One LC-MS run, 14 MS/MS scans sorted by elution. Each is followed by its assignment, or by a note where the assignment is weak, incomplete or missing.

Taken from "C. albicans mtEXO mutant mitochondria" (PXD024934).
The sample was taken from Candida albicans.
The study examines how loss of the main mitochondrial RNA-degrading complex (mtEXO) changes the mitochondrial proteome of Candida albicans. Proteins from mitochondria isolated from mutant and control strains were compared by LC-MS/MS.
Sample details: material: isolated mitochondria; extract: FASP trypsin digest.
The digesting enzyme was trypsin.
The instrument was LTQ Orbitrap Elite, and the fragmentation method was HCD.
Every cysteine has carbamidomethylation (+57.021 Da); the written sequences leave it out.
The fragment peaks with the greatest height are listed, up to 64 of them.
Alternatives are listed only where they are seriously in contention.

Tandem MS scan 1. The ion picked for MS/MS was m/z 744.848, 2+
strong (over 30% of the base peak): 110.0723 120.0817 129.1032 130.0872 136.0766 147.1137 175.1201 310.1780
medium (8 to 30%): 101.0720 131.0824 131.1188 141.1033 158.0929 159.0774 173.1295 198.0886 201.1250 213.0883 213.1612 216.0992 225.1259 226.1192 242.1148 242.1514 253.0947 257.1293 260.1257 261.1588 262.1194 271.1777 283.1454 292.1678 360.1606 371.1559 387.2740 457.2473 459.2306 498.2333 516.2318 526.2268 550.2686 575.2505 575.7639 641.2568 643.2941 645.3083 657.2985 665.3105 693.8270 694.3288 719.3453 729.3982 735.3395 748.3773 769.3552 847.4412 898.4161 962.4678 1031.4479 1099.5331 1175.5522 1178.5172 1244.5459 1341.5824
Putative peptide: TGTEHDKFDFYK as its M+1 isotope (prob. 99%)
Calculated monoisotopic mass: 1486.6729 Da
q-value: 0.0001
From protein: 26S proteasome regulatory subunit 6B homolog (PR26, Q5A0L8)
Protein positions: 400-411
Ion assignments: 110.0723 [immonium H] | 120.0817 [immonium F] | 129.1032 [y1-H2O] | 130.0872 [y1-NH3] | 131.0824 [a2] | 136.0766 [immonium Y] | 147.1137 [y1] | 159.0774 [b2] | 242.1148 [b3-H2O] | 253.0947 [int HD] | 260.1257 [b3] | 292.1678 [y2-H2O] | 310.1780 [y2] | 371.1559 [b4-H2O] | 457.2473 [y3] | 498.2333 [a5] | 516.2318 [b9^2] | 526.2268 [b5] | 550.2686 [y8^2] | 641.2568 [b6] | 665.3105 [y10^2] | 693.8270 [y11^2] | 694.3288 [y11^2+i] | 719.3453 [y5] | 735.3395 [parent-H2O^2] | 769.3552 [b7] | 847.4412 [y6] | 898.4161 [b8-H2O] | 962.4678 [y7] | 1031.4479 [b9] | 1099.5331 [y8] | 1178.5172 [b10] | 1341.5824 [b11]

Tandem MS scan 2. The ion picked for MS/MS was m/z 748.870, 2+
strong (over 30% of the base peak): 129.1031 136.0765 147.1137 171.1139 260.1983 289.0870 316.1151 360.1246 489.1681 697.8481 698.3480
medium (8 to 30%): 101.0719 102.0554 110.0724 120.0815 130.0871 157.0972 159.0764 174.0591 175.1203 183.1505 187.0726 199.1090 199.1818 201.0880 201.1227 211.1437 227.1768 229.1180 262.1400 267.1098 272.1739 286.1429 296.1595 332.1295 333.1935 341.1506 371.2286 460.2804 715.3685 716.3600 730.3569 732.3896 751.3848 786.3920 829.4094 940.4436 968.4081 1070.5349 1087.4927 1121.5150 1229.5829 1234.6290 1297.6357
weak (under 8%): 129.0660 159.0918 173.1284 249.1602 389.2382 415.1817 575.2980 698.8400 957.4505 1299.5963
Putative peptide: TPPIGEDAPQDIDK as its M+1 isotope (prob. 99%)
Calculated monoisotopic mass: 1494.7202 Da
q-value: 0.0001
From protein: Golgi to ER traffic protein 2 (GET2, P0CB63)
Protein positions: 85-98
Ion assignments: 101.0719 [immonium Q] | 102.0554 [immonium E] | 129.1031 [y1-H2O] | 130.0871 [y1-NH3] | 147.1137 [y1] | 171.1139 [a2] | 199.1090 [b2] | 262.1400 [y2] | 296.1595 [b3] | 316.1151 [int EDA] | 415.1817 [int IGED] | 697.8481 [y13^2] | 698.3480 [y6-NH3] | 715.3685 [y6] | 786.3920 [y7] | 1087.4927 [y10] | 1121.5150 [b11] | 1297.6357 [y12]

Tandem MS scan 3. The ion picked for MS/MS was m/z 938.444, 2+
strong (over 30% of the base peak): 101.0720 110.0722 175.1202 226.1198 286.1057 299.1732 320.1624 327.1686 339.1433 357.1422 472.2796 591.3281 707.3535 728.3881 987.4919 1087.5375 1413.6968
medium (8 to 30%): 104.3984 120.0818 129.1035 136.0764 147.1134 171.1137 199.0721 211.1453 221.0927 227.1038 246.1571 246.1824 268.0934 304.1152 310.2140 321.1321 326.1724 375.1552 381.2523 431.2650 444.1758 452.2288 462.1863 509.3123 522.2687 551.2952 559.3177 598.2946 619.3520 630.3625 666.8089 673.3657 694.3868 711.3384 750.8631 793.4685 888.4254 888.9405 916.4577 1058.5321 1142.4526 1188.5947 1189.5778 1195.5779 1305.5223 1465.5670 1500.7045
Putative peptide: DTSASPQTPFDHPTFAR as its M+1 isotope (prob. 99%)
Calculated monoisotopic mass: 1873.8595 Da
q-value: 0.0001
From protein: Inositol hexakisphosphate and diphosphoinositol-pentakisphosphate kinase (VIP1, A0A1D8PMU9)
Protein positions: 532-548
Ion assignments: 101.0720 [immonium Q] | 110.0722 [immonium H] | 120.0818 [immonium F] | 175.1202 [y1] | 199.0721 [b2-H2O] | 246.1571 [y2] | 286.1057 [b3-H2O] | 304.1152 [b3] | 320.1624 [int TFA] | 327.1686 [int PQT] | 357.1422 [b4-H2O] | 375.1552 [b4] | 444.1758 [b5-H2O] | 462.1863 [b5] | 591.3281 [y5] | 707.3535 [y12^2] | 728.3881 [y6] | 750.8631 [y13^2] | 1087.5375 [y9] | 1188.5947 [y10] | 1413.6968 [y12]

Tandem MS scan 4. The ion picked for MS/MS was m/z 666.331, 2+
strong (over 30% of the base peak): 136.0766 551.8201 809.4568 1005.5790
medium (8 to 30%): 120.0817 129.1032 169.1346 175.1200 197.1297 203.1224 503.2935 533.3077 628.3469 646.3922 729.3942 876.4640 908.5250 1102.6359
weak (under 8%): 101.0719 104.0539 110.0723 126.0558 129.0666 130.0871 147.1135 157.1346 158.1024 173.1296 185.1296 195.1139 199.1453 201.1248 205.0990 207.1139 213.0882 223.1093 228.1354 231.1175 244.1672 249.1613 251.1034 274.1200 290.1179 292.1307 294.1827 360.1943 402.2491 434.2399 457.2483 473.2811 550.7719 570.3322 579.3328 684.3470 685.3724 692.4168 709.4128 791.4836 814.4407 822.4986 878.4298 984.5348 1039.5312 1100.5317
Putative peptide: FGSYFTPENLR as its M+1 isotope (prob. 95%)
Calculated monoisotopic mass: 1329.6354 Da
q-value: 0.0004
From protein: Metalloendopeptidase (STE23, A0A1D8PQ06)
Protein positions: 458-468
Ion assignments: 120.0817 [immonium F] | 136.0766 [immonium Y] | 175.1200 [y1] | 205.0990 [b2] | 274.1200 [b3-H2O] | 292.1307 [b3] | 402.2491 [y3] | 628.3469 [y5] | 729.3942 [y6] | 876.4640 [y7] | 1039.5312 [y8]

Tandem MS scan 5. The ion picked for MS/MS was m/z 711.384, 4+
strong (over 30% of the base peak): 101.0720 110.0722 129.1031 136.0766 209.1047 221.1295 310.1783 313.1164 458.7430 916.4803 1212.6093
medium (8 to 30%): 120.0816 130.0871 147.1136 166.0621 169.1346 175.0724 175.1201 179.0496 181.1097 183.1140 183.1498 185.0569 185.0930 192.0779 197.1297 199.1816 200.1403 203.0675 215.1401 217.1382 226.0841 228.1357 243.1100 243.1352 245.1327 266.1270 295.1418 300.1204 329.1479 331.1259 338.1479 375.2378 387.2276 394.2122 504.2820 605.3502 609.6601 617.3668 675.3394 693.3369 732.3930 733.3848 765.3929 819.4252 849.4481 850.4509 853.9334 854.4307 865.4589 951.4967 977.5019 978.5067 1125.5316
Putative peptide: AHEHGFKPLELNIKDPVPSDIEISR as its M+1 isotope (prob. 90%)
Calculated monoisotopic mass: 2840.4821 Da
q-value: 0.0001
From protein: Mis12p (MIS12, A0A1D8PRL4)
Protein positions: 370-394
Ion assignments: 110.0722 [immonium H] | 120.0816 [immonium F] | 175.1201 [y1] | 181.1097 [a2] | 209.1047 [b2] | 300.1204 [int PSD] | 338.1479 [b3] | 375.2378 [y3] | 458.7430 [y8^2] | 504.2820 [y4] | 609.6601 [b16^3] | 617.3668 [y5] | 732.3930 [y6] | 819.4252 [y7] | 865.4589 [b15^2] | 916.4803 [y8]

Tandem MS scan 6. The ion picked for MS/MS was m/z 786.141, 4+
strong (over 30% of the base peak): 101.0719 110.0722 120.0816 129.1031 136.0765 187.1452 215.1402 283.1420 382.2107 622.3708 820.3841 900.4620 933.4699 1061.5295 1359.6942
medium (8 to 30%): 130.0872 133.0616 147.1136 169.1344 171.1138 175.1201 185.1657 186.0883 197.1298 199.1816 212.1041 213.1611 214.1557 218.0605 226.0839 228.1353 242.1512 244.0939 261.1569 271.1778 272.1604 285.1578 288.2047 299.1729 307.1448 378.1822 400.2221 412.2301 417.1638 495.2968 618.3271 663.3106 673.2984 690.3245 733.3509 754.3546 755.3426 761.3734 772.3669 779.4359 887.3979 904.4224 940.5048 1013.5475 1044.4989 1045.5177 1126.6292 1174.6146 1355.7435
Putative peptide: QFKGDNVDQNDPNALETQLIDYPLHQK as its M+1 isotope (prob. 85%); alternatively other (prob. 15%)
Calculated monoisotopic mass: 3139.5211 Da
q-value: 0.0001
From protein: Acyl-coenzyme A oxidase (POX1-3, Q5AJD9)
Protein positions: 327-353
Ion assignments: 101.0719 [a1] | 110.0722 [immonium H] | 120.0816 [immonium F] | 129.1031 [y1-H2O] | 130.0872 [y1-NH3] | 136.0765 [immonium Y] | 147.1136 [y1] | 283.1420 [int PNA] | 299.1729 [int NAL] | 412.2301 [y3] | 622.3708 [y5] | 673.2984 [b6-NH3] | 690.3245 [b6] | 772.3669 [b7-NH3] | 887.3979 [b8-NH3] | 900.4620 [y7] | 904.4224 [b8] | 940.5048 [y16^2] | 1013.5475 [y8] | 1126.6292 [y9] | 1355.7435 [y11]

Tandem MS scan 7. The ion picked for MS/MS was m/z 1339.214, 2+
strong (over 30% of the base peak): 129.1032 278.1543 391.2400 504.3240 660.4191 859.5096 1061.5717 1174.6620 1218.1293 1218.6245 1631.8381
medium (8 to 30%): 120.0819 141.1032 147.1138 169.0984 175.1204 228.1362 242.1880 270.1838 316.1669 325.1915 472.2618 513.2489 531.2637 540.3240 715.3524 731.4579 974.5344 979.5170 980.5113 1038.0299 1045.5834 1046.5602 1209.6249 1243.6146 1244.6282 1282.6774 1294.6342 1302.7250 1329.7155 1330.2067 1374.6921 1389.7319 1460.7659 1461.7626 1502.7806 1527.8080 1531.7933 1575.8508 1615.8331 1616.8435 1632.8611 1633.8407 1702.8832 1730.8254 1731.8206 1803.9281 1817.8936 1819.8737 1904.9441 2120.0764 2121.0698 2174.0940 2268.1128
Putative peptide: LKPAFGGTTTAGNASQISDGAAGVLLMK as its M+1 isotope (prob. 99%)
Calculated monoisotopic mass: 2675.3953 Da
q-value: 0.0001
From protein: acetyl-CoA C-acyltransferase (POT1, A0A1D8PRL6)
Protein positions: 251-278
Ion assignments: 120.0819 [immonium F] | 129.1032 [y1-H2O] | 141.1032 [int PA-CO] | 147.1138 [y1] | 169.0984 [int PA] | 228.1362 [int AGV] | 242.1880 [b2] | 270.1838 [int GVL] | 278.1543 [y2] | 316.1669 [int PAF] | 391.2400 [y3] | 504.3240 [y4] | 540.3240 [b5-NH3] | 660.4191 [y6] | 731.4579 [y7] | 859.5096 [y9] | 974.5344 [b10] | 1045.5834 [b11] | 1061.5717 [y11] | 1174.6620 [y12] | 1209.6249 [y26-NH3^2] | 1218.1293 [y26^2] | 1218.6245 [y26^2+i] | 1302.7250 [y13] | 1329.7155 [parent-H2O^2] | 1330.2067 [parent-NH3^2] | 1374.6921 [b15] | 1389.7319 [y14] | 1460.7659 [y15] | 1461.7626 [y15+i] | 1502.7806 [b16] | 1615.8331 [b17] | 1616.8435 [b17+i] | 1631.8381 [y17] | 1702.8832 [b18] | 1803.9281 [y19] | 1817.8936 [b19] | 1904.9441 [y20] | 2120.0764 [y23] | 2121.0698 [y23+i]

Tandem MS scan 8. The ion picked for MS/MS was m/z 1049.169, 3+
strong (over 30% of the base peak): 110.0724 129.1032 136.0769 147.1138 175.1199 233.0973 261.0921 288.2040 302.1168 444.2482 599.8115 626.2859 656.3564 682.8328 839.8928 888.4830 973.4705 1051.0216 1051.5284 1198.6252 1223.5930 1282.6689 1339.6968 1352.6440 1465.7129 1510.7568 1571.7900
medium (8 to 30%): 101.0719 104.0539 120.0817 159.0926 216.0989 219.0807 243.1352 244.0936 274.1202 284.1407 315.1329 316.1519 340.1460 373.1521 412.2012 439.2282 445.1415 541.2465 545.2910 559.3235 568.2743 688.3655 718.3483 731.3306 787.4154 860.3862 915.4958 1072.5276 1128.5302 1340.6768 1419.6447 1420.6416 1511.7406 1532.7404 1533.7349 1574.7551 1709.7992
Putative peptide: KAAEEHGQDVDALANELEGDYSLEAAEIR as its M+2 isotope (prob. 90%)
Calculated monoisotopic mass: 3142.4691 Da
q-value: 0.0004
From protein: 1,3-beta-glucan synthase (GSC1, A0A1D8PCT0)
Protein positions: 262-290
Ion assignments: 101.0719 [immonium Q] | 110.0724 [immonium H] | 136.0769 [immonium Y] | 175.1199 [y1] | 288.2040 [y2] | 315.1329 [int ANE] | 559.3235 [y5] | 626.2859 [b12^2] | 682.8328 [b13^2] | 688.3655 [y6] | 718.3483 [b14^2] | 839.8928 [b16^2] | 888.4830 [y8] | 1223.5930 [y11] | 1352.6440 [y12] | 1419.6447 [b27-H2O^2] | 1465.7129 [y13]

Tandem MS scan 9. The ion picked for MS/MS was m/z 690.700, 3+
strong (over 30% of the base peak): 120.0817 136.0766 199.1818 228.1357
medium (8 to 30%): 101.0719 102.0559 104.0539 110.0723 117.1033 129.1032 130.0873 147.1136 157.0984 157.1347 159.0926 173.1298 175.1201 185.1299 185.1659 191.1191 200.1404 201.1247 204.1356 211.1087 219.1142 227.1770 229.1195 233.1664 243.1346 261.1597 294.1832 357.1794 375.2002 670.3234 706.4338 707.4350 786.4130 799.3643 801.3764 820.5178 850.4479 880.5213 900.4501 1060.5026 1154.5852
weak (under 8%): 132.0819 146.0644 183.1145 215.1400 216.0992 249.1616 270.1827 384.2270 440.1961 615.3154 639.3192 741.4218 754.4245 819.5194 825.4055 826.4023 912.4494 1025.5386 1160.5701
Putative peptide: LILASENPAFYTNFINNK as its M+1 isotope (prob. 90%)
Calculated monoisotopic mass: 2068.0629 Da
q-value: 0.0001
From protein: GDP-Man:Man(3)GlcNAc(2)-PP-Dol alpha-1,2-mannosyltransferase (ALG11, Q59S72)
Protein positions: 62-79
Ion assignments: 102.0559 [immonium E] | 120.0817 [immonium F] | 129.1032 [y1-H2O] | 130.0873 [y1-NH3] | 136.0766 [immonium Y] | 147.1136 [y1] | 199.1818 [a2] | 227.1770 [b2] | 261.1597 [y2] | 375.2002 [y3] | 741.4218 [b7] | 850.4479 [y7] | 1160.5701 [y9]

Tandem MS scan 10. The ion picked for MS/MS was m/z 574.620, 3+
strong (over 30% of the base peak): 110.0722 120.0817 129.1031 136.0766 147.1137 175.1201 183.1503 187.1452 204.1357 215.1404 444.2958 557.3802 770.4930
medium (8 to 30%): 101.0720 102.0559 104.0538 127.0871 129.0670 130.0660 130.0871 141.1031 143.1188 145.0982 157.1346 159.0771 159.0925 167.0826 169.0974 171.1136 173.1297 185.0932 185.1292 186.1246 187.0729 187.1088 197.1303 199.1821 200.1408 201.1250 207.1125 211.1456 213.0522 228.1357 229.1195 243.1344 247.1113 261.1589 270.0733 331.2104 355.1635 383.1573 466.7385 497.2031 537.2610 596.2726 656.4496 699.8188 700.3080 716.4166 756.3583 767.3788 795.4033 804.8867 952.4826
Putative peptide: IPIETFQELYFDGK and a sodium ion in place of a proton (+21.982 Da), position not fixed by the fragments (prob. 40%); alternatively other (prob. 60%)
Ion assignments: 101.0720 [immonium Q] | 102.0559 [immonium E] | 120.0817 [immonium F] | 129.1031 [y1-H2O] | 130.0871 [y1-NH3] | 136.0766 [immonium Y] | 147.1137 [y1] | 183.1503 [a2] | 186.1246 [y2-H2O] | 187.1088 [y2-NH3] | 204.1357 [y2] | 211.1456 [b2] | 699.8188 [y11^2] | 756.3583 [y12^2] | 804.8867 [y13^2]

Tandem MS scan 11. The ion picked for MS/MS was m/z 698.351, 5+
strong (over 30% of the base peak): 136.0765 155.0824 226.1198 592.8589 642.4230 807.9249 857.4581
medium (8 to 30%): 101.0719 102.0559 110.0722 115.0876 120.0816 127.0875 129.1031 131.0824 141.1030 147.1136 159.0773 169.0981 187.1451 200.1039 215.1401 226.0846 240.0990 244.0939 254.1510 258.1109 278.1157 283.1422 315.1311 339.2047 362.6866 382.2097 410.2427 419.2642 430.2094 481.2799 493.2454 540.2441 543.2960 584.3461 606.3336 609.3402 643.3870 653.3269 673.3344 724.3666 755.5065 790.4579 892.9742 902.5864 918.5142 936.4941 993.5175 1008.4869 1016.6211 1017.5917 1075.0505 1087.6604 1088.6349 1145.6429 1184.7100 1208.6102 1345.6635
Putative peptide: ENAPQIAAQQESAYNSAVGLVHSIEETTESGKK as its M+1 isotope (prob. 98%)
Calculated monoisotopic mass: 3485.6910 Da
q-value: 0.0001
From protein: MICOS complex subunit (CAALFM_C105490CA, Q5A2C6)
Protein positions: 188-220
Ion assignments: 101.0719 [immonium Q] | 102.0559 [a1] | 110.0722 [immonium H] | 129.1031 [y1-H2O] | 136.0765 [immonium Y] | 147.1136 [y1] | 226.0846 [b2-H2O] | 244.0939 [b2] | 283.1422 [int NAP] | 315.1311 [b3] | 339.2047 [int PQI] | 410.2427 [int APQI] | 419.2642 [y4] | 481.2799 [int PQIAA] | 540.2441 [b5] | 609.3402 [int PQIAAQ] | 653.3269 [b6] | 673.3344 [y12^2] | 724.3666 [b7] | 807.9249 [y15^2] | 857.4581 [y16^2] | 892.9742 [y17^2] | 936.4941 [y18^2] | 993.5175 [y19^2] | 1008.4869 [y9] | 1075.0505 [y20^2] | 1208.6102 [y11] | 1345.6635 [y12]

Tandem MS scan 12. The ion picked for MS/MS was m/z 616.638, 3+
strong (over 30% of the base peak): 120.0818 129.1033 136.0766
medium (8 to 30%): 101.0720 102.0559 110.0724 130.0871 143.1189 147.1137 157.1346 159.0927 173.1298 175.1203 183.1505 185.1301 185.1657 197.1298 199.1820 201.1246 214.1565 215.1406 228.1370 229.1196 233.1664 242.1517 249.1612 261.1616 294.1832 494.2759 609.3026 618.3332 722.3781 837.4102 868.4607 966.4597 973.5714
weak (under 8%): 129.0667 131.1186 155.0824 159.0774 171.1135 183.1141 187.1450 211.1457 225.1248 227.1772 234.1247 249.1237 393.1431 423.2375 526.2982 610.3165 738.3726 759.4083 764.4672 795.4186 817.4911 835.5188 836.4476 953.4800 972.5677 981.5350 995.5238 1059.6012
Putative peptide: LLYDNYVEDIDATFR as its M+1 isotope (prob. 98%)
Calculated monoisotopic mass: 1845.8785 Da
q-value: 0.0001
From protein: Glycylpeptide N-tetradecanoyltransferase (NMT1, P30418)
Protein positions: 102-116
Ion assignments: 102.0559 [immonium E] | 120.0818 [immonium F] | 136.0766 [immonium Y] | 175.1203 [y1] | 199.1820 [a2] | 227.1772 [b2] | 393.1431 [int YDN] | 423.2375 [y3] | 494.2759 [y4] | 609.3026 [y5] | 837.4102 [y7] | 966.4597 [y8]

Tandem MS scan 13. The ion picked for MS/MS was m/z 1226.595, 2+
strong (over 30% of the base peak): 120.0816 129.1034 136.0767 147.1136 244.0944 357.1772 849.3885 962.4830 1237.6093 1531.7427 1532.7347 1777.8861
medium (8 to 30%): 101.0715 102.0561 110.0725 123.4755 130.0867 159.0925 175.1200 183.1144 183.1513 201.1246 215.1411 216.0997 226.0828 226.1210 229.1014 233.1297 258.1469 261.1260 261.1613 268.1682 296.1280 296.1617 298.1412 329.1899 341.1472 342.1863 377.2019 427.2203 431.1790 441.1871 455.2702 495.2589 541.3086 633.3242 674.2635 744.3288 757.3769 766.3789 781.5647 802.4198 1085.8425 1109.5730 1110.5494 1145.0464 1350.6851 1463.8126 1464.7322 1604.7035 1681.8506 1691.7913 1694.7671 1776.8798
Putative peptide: NELSDDPSELIQFLTDQQTEK as its M+2 isotope (prob. 99%)
Calculated monoisotopic mass: 2449.1496 Da
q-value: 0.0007
From protein: RNA polymerase-associated protein CTR9 (CTR9, A0A1D8PQM5)
Protein positions: 38-58
Ion assignments: 101.0715 [immonium Q] | 102.0561 [immonium E] | 120.0816 [immonium F] | 129.1034 [y1-H2O] | 130.0867 [y1-NH3] | 147.1136 [y1] | 216.0997 [a2] | 226.0828 [b2-H2O] | 244.0944 [b2] | 258.1469 [y2-H2O] | 357.1772 [b3] | 377.2019 [y3] | 427.2203 [int PSEL] | 431.1790 [int LSDD] | 633.3242 [y5] | 674.2635 [b6] | 849.3885 [y7] | 962.4830 [y8] | 1237.6093 [y10] | 1350.6851 [y11] | 1776.8798 [y15] | 1777.8861 [y15+i]

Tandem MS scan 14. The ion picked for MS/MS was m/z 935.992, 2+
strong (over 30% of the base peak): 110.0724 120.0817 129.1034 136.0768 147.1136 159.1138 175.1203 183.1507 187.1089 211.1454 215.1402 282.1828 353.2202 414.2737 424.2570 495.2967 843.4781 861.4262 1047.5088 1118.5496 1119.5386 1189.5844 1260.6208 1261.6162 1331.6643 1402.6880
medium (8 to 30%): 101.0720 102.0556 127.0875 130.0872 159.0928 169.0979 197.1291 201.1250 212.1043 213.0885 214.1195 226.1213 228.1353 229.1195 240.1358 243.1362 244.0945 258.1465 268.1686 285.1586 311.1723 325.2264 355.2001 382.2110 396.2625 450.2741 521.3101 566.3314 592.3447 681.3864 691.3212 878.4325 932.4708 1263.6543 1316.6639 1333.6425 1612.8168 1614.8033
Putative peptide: SVAPLAAAAAWGLSQWDR as its M+1 isotope (prob. 99%)
Calculated monoisotopic mass: 1868.9533 Da
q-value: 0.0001
From protein: Serine/threonine-protein kinase TOR (TOR1, A0A1D8PHX3)
Protein positions: 1465-1482
Ion assignments: 101.0720 [immonium Q] | 159.0928 [immonium W] | 159.1138 [a2] | 169.0979 [b2-H2O] | 175.1203 [y1] | 183.1507 [int PL-CO] | 187.1089 [b2] | 201.1250 [int LS] | 211.1454 [int PL] | 214.1195 [int AAA] | 240.1358 [b3-H2O] | 258.1465 [b3] | 268.1686 [int VAP] | 282.1828 [int APL] | 285.1586 [int AAAA] | 353.2202 [int APLA] | 355.2001 [b4] | 424.2570 [int PLAAA] | 450.2741 [b5-H2O] | 495.2967 [int PLAAAA] | 521.3101 [b6-H2O] | 592.3447 [b7-H2O] | 691.3212 [y5] | 861.4262 [y7] | 1047.5088 [y8] | 1118.5496 [y9] | 1189.5844 [y10] | 1260.6208 [y11] | 1261.6162 [y11+i] | 1331.6643 [y12] | 1402.6880 [y13]